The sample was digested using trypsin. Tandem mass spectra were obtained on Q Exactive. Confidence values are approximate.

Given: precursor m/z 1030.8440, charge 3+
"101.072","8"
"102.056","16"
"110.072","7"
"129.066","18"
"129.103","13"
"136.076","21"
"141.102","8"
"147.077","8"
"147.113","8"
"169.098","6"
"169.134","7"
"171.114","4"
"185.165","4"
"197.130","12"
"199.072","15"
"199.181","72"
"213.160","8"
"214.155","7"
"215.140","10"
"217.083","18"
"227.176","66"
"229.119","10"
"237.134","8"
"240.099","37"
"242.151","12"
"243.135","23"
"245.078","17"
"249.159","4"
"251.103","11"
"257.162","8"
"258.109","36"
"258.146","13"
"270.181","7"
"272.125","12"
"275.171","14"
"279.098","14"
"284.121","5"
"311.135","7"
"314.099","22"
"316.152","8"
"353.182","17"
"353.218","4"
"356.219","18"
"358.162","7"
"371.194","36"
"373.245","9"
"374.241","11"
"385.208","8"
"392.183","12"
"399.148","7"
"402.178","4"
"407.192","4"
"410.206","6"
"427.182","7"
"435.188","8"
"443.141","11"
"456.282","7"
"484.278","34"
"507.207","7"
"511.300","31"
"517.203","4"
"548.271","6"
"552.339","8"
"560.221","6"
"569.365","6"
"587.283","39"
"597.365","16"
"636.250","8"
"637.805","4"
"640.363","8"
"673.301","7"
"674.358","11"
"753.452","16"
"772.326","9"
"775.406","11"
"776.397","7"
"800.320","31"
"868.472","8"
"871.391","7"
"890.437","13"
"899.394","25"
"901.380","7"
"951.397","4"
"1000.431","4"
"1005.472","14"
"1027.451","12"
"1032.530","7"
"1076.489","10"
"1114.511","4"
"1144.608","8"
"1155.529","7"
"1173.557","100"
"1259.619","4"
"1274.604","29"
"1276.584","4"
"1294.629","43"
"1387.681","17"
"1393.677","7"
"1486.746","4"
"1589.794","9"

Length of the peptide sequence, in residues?
The peptide has 27 residues.

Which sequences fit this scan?
ILEQLGVDYIDESEVLTPADDTYHVQK
Probability: 99%
Alternative assignments: none in contention

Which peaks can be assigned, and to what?
imm Q 101.072
imm E 102.056
imm H 110.072
y1-H2O 129.103
imm Y 136.076
internal PA-CO 141.102
y1 147.113
internal PA 169.098
internal LG 171.114
internal VL-CO 185.165
internal LT-H2O 197.130
internal ES-H2O 199.072
a2 199.181
internal VL 213.160
internal QL-CO 214.155
internal LT 215.140
internal ES 217.083
b2 227.176
internal ID 229.119
internal HV 237.134
internal EQ-H2O 240.099
internal QL 242.151
internal LE 243.135
internal DE 245.078
internal DY-CO 251.103
y2-H2O 257.162
internal EQ 258.109
y2-NH3 258.146
internal LGV 270.181
internal GVD 272.125
y2 275.171
internal DY 279.098
internal SEV 316.152
internal LEQ-H2O 353.182
b3 356.219
internal IDE 358.162
internal LEQ 371.194
y3 374.241
internal LGVD 385.208
internal DYI 392.183
internal TYH 402.178
internal GVDY 435.188
a4 456.282
b4 484.278
internal DYID 507.207
y4 511.300
internal DTYH 517.203
a5 569.365
y10^2 587.283
b5 597.365
y11^2 637.805
y5 674.358
b7 753.452
y6 775.406
b8 868.472
y7 890.437
y8 1005.472
y9 1076.489
y10-H2O 1155.529
y10 1173.557
y11 1274.604
y12 1387.681
y13 1486.746

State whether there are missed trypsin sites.
No missed cleavages.

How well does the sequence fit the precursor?
We calculate m/z 1030.8433, so the error is +0.7 ppm.

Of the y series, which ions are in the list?
y1, y2, y3, y4, y5, y6, y7, y8, y9, y10, y11, y12 and y13.

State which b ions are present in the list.
b2, b3, b4, b5, b7 and b8.